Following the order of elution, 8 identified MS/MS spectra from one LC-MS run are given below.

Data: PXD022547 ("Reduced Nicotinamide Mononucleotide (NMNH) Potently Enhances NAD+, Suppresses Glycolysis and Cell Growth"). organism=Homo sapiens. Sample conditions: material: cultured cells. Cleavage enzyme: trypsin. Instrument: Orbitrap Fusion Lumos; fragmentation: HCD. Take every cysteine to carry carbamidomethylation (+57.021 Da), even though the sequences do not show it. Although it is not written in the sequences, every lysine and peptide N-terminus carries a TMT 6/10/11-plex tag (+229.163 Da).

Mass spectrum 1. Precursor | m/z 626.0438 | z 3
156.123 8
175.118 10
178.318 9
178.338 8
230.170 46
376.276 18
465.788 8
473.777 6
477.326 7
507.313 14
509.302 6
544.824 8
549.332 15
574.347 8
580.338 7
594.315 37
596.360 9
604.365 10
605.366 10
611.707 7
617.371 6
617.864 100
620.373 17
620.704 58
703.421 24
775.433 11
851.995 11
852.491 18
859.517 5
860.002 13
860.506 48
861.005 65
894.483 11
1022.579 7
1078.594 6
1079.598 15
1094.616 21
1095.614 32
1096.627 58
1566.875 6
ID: KTEEAAAANKR
Estimated probability: 0.90
Monoisotopic mass: 1875.1146 Da; Intensity explained: 14%; Bond coverage: 5 of 10
Fragment assignments: y1 = 175.118, intact tag = 230.170, y7++ = 465.788, b4++ = 473.777, b5++ = 509.302, b6++ = 544.824, b7++ = 580.338, precursor-NH3+++ = 620.373, y6 = 859.517

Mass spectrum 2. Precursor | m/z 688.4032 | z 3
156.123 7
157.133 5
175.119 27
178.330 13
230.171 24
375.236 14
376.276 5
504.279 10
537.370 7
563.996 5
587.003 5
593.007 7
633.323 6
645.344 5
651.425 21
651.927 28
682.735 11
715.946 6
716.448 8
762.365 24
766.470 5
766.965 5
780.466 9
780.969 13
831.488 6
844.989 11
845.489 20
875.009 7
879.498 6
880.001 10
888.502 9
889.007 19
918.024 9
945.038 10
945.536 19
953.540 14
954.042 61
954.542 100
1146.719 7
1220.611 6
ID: KKELDEEESIR
Estimated probability: 0.99
Monoisotopic mass: 2062.1879 Da; Intensity explained: 45%; Bond coverage: 7 of 10; Taxon: Homo sapiens
Fragment assignments: y1 = 175.119, intact tag = 230.171, y3 = 375.236, y4 = 504.279, b3++ = 537.370, y5 = 633.323, b5++ = 651.425, b5++ isotope = 651.927, precursor-NH3+++ = 682.735, b6++ = 715.946, b6++ isotope = 716.448, y6 = 762.365, b7++ = 780.466, b7++ isotope = 780.969, b8++ = 844.989, b8++ isotope = 845.489, b9-H2O++ = 879.498, b9-H2O++ isotope = 880.001, b9++ = 888.502

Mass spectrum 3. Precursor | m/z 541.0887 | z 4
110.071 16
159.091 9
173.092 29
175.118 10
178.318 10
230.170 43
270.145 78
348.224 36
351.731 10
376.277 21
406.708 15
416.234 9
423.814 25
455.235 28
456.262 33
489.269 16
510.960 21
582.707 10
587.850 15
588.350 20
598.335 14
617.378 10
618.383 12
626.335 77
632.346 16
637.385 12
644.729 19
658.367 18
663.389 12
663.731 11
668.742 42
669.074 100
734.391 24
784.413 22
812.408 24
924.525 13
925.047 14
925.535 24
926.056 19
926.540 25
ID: ADEALNKDKIK
Estimated probability: 0.90
Monoisotopic mass: 2160.3289 Da; Intensity explained: 13%; Bond coverage: 3 of 10; Taxon: Homo sapiens
Fragment assignments: intact tag = 230.170, y1 = 376.277, b2 = 416.234, y3++ = 423.814, y9+++ = 582.707, b8++ = 658.367

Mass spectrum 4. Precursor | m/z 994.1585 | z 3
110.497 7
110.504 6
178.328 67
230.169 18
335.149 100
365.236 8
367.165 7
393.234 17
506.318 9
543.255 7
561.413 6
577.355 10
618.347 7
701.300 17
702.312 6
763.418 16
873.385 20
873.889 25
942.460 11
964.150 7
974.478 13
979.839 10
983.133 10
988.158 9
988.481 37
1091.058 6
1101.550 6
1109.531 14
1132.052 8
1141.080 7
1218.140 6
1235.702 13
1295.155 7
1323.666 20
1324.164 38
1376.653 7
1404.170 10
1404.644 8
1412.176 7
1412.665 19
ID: YLAADKDGNVTCEREVPGPDCR
Estimated probability: 0.90
Monoisotopic mass: 2979.4584 Da; Intensity explained: 60%; Bond coverage: 8 of 21; Taxon: Homo sapiens
Fragment assignments: intact tag = 230.169, y2 = 335.149, a1 = 365.236, b1 = 393.234, b2 = 506.318, b3 = 577.355, y6 = 701.300, b5 = 763.418, y15++ = 873.385, y15++ isotope = 873.889, precursor-H2O+++ = 988.158, precursor-NH3+++ = 988.481, b15++ = 1091.058, y17++ = 1109.531, b7 = 1235.702, b20++ = 1323.666, b20++ isotope = 1324.164

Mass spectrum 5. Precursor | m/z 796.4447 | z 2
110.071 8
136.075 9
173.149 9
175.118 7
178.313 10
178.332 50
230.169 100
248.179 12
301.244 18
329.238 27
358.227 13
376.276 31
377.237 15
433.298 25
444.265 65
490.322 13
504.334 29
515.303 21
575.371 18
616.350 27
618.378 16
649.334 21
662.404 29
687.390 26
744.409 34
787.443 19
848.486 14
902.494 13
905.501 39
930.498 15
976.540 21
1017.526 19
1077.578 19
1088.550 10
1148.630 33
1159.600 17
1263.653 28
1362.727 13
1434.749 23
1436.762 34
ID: VDATAGWSAAGK
Estimated probability: 0.99
Monoisotopic mass: 1590.8772 Da; Intensity explained: 73%; Bond coverage: 11 of 11; Taxon: Homo sapiens
Fragment assignments: intact tag = 230.169, a1 = 301.244, b1 = 329.238, y1 = 376.276, y2 = 433.298, b2 = 444.265, y3 = 504.334, b3 = 515.303, y4 = 575.371, b4 = 616.350, y5 = 662.404, b5 = 687.390, b6 = 744.409, precursor-H2O++ = 787.443, y6 = 848.486, a7 = 902.494, y7 = 905.501, b7 = 930.498, y8 = 976.540, b8 = 1017.526, y9 = 1077.578, b9 = 1088.550, y10 = 1148.630, b10 = 1159.600, y11 = 1263.653

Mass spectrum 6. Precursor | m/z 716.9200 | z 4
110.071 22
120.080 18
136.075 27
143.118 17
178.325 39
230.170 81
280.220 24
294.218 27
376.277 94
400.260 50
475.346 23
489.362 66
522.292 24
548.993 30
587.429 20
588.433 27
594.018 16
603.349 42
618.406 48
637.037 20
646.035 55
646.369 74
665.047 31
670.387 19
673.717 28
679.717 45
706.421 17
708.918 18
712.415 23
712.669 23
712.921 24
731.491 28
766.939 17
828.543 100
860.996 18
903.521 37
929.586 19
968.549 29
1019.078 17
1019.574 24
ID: KPDEDMKLYQTPLELK
Estimated probability: 0.99
Monoisotopic mass: 2863.6540 Da; Intensity explained: 71%; Bond coverage: 11 of 15; Taxon: Homo sapiens
Fragment assignments: imm. Y = 136.075, intact tag = 230.170, b1++ = 294.218, y1 = 376.277, b3++ = 400.260, y2 = 489.362, b5++ = 522.292, b8+++ = 548.993, b1 = 587.429, b9+++ = 603.349, y3 = 618.406, b10+++ = 646.035, b10+++ isotope = 646.369, b11+++ = 679.717, precursor-H2O++++ = 712.415, precursor-NH3++++ = 712.669, precursor-NH3++++ isotope = 712.921, y4 = 731.491, y5 = 828.543, y6 = 929.586, b10++ = 968.549, b11++ = 1019.078, b11++ isotope = 1019.574

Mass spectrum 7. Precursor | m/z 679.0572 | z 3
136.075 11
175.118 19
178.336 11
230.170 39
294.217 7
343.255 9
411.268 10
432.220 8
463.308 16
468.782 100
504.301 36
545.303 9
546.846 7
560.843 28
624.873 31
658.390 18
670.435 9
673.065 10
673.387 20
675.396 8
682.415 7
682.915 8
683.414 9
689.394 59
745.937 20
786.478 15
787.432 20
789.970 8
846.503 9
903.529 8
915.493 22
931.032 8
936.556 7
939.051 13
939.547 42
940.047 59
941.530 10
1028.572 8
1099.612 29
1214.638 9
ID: KYADALQEIIQER
Estimated probability: 0.99
Monoisotopic mass: 2034.1515 Da; Intensity explained: 67%; Bond coverage: 10 of 12; Taxon: Homo sapiens
Fragment assignments: imm. Y = 136.075, y1 = 175.118, intact tag = 230.170, b1++ = 294.217, b3++ = 411.268, y3 = 432.220, b4++ = 468.782, b5++ = 504.301, y4 = 545.303, b6++ = 560.843, b7++ = 624.873, y5 = 658.390, precursor-NH3+++ = 673.387, b8++ = 689.394, b9++ = 745.937, y6 = 787.432, y7 = 915.493, b12++ = 931.032, b4 = 936.556, y8 = 1028.572, y9 = 1099.612, y10 = 1214.638

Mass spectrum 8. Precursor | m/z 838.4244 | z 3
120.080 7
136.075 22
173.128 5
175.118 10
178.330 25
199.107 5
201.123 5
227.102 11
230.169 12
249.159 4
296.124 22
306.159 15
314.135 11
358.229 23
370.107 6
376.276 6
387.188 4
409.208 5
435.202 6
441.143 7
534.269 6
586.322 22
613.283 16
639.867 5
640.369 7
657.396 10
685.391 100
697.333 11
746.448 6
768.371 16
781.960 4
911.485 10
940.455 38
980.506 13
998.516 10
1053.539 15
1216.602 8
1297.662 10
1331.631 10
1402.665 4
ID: QPMVPESLADYITAAYVEMR
Estimated probability: 0.99
Monoisotopic mass: 2512.2545 Da; Intensity explained: 85%; Bond coverage: 16 of 19; Taxon: Homo sapiens
Fragment assignments: imm. Y = 136.075, int(SL-CO) = 173.128, y1 = 175.118, int(PE-CO) = 199.107, int(SL) = 201.123, int(PE) = 227.102, intact tag = 230.169, int(PES-H2O) = 296.124, y2 = 306.159, int(PES) = 314.135, b1 = 358.229, int(SLAD) = 387.188, y3 = 435.202, y4 = 534.269, b3 = 586.322, int(PESLAD) = 613.283, a4 = 657.396, b4 = 685.391, y5 = 697.333, y6 = 768.371, b6 = 911.485, y8 = 940.455, b7-H2O = 980.506, b7 = 998.516, y9 = 1053.539, y10 = 1216.602, b10 = 1297.662, y11 = 1331.631, y12 = 1402.665